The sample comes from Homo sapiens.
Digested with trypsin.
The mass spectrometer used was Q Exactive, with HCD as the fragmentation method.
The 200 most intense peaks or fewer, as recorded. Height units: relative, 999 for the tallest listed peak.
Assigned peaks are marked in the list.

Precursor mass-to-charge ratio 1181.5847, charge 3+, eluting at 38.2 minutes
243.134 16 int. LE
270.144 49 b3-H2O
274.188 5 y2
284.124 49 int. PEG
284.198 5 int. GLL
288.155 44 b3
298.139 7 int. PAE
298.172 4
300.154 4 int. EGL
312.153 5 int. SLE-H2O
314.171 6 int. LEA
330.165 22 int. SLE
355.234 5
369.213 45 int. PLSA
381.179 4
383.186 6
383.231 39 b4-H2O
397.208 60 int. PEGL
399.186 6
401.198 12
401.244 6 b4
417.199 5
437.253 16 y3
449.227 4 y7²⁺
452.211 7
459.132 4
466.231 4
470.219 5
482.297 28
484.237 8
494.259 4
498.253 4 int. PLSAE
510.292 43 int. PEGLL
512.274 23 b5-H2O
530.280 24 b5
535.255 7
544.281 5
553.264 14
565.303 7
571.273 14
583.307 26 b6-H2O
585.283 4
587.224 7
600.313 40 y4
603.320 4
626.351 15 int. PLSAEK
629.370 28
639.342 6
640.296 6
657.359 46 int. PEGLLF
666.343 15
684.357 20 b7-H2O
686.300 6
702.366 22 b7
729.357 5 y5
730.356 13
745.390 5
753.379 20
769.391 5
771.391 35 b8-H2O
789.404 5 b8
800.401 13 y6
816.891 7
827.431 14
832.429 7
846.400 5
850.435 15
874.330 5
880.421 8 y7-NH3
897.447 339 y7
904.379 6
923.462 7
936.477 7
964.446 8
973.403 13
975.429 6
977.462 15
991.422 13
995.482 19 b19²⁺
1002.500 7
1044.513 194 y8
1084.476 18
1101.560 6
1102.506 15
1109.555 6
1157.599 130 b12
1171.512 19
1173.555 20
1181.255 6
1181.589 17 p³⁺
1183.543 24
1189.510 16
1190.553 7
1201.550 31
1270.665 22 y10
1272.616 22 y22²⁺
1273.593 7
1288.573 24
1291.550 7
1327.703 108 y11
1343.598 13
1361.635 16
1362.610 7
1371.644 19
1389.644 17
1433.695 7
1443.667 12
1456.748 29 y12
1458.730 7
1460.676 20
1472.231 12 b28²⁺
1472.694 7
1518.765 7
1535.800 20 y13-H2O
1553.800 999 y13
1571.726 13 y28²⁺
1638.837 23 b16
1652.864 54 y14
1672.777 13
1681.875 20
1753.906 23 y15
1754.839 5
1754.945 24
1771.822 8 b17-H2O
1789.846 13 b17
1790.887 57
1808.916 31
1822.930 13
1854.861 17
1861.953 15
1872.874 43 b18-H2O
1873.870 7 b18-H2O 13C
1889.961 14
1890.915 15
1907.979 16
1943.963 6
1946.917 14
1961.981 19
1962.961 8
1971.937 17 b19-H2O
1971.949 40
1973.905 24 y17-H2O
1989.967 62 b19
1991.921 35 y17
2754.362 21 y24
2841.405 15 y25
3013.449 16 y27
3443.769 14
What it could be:
- SLSLEATSPLSAEKHSC(+47.98)TVPEGLLFPAEYYVR: 0.90
Modifications: trioxidation on C17; Precursor mass error: +1.0 ppm; Share of listed intensity explained: 74%; Source protein: Partner and localizer of BRCA2 (PALB2, Q86YC2); Organism: Homo sapiens; Neutral mass: 3541.732 Da